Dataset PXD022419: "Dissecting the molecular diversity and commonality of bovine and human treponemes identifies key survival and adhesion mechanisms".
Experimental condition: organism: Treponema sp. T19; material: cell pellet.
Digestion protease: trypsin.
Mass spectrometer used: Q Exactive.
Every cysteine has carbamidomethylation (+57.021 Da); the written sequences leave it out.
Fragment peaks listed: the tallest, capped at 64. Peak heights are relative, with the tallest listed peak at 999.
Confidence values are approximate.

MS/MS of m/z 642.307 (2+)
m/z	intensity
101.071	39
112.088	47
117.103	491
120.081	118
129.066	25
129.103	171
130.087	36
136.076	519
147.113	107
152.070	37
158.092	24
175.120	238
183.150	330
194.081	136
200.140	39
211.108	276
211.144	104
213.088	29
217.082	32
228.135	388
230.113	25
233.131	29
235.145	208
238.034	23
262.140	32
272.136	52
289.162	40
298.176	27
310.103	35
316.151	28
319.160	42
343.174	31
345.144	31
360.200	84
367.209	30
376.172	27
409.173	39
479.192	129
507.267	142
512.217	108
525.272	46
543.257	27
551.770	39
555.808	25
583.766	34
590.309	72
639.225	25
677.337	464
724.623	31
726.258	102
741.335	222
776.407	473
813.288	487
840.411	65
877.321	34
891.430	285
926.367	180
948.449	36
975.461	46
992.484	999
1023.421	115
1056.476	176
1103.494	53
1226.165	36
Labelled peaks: y1 +R at 175.120, y2 +N at 289.162, y3 +A at 360.200, y4 +F at 507.267, y6 +SM[Oxidation] at 741.335, y7 +V at 840.411, y9 +TD at 1056.476, b2 +VQ at 228.135, y1-NH3 at 158.092, y2-NH3 at 272.136, y3-NH3 at 343.174, y5-CH4SO at 590.309, y6-CH4SO at 677.337, y7-CH4SO at 776.407, y8-CH4SO at 891.430, y9-CH4SO at 992.484, y10-H2O 2+ at 583.766, b2-NH3 at 211.108, b5-H2O at 525.272, a2 at 200.140, int. TDV at 316.151, int. QTD at 345.144, immonium Q at 101.071, immonium R-NH3 at 112.088, immonium F at 120.081
Peptide: VQTDVSM[Oxidation]FANR [firm]
Mods: oxidation on M7
Elemental formula: C53H86N16O19S
Theoretical neutral mass: 1282.5976 Da
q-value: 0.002
From protein: DUF1565 domain-containing protein (HMPREF9195_00873, A0AA87NR68)
Neutral mass: 1282.599 Da